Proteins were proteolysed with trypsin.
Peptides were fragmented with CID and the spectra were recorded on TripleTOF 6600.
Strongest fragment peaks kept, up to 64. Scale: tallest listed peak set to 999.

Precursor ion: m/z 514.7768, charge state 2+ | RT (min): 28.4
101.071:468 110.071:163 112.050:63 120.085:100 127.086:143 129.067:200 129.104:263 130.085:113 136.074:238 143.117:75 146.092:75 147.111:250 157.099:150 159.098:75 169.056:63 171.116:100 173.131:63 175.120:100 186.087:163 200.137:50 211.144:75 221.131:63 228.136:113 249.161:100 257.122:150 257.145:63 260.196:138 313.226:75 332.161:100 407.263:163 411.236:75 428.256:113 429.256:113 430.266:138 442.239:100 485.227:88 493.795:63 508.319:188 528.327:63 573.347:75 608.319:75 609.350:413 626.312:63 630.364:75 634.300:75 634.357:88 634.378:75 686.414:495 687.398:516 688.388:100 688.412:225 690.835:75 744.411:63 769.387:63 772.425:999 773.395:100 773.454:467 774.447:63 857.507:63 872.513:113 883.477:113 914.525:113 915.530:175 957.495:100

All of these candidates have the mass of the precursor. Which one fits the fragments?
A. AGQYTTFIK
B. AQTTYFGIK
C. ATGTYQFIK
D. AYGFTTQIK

Candidate A.

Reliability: high
Identified fragments:
mz,ion
101.071,a2
129.067,b2
130.085,y1-NH3
136.074,imm. Y
147.111,y1
257.122,b3
260.196,y2
407.263,y3
442.239,y7-NH3^2
508.319,y4
609.350,y5
772.425,y6
957.495,y8